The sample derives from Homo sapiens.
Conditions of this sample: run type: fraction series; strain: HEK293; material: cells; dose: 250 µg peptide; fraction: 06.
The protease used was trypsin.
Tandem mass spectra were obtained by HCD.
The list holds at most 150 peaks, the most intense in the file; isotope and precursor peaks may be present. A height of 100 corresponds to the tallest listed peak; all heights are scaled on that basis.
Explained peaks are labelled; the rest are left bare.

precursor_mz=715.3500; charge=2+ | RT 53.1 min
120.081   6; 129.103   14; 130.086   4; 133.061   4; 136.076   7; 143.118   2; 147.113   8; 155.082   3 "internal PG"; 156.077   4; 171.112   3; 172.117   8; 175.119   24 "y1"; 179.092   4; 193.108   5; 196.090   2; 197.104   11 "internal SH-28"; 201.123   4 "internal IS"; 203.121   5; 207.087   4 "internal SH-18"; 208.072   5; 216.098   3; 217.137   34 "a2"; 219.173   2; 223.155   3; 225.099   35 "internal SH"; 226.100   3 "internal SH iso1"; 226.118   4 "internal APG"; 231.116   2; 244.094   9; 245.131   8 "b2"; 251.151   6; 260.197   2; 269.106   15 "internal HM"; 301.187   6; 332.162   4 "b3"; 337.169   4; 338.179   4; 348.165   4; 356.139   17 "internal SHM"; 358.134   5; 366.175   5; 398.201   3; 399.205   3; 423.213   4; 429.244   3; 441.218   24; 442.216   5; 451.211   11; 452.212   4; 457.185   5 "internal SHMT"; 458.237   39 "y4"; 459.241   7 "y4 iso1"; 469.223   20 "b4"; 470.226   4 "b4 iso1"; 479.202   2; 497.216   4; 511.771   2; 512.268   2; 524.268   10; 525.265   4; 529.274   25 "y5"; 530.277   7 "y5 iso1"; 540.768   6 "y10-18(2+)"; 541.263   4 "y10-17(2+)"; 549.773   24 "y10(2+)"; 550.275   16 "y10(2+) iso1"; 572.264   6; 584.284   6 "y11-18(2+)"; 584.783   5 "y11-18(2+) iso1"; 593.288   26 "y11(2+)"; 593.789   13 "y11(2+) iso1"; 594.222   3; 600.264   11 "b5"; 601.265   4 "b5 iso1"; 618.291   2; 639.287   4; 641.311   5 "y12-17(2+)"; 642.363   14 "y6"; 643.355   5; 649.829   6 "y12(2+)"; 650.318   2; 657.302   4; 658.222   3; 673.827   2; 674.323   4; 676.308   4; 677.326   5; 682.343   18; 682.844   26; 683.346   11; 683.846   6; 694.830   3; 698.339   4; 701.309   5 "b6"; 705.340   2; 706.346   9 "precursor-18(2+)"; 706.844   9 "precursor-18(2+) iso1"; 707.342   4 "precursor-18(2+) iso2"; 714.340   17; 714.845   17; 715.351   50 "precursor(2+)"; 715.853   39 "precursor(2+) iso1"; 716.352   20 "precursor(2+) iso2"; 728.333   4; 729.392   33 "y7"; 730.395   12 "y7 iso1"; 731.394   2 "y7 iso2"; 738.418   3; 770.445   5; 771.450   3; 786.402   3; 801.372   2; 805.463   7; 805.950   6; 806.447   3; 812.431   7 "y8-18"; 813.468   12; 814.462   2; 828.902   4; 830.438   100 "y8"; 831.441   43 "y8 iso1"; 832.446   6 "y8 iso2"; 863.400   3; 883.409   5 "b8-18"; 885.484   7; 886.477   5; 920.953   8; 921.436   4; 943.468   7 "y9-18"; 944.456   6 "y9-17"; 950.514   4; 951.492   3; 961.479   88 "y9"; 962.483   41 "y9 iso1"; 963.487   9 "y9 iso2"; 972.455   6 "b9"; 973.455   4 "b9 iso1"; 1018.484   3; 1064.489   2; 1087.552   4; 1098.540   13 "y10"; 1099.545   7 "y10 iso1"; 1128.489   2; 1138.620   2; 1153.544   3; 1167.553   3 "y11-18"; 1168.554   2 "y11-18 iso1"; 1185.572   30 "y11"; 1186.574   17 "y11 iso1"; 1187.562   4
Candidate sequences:
1. MISHMTSLAPGER	99%
Formula: C59H100N18O19S2; Calculated mass: 1428.6854 Da; Mass error: +0.1 ppm; Share of listed intensity explained: 68%; Bond coverage: 10 of 12; Source protein: Zinc finger and BTB domain-containing protein 40 (ZBTB40, Q9NUA8); Location: 486-498; Species: Homo sapiens; Precursor neutral mass: 1428.685 Da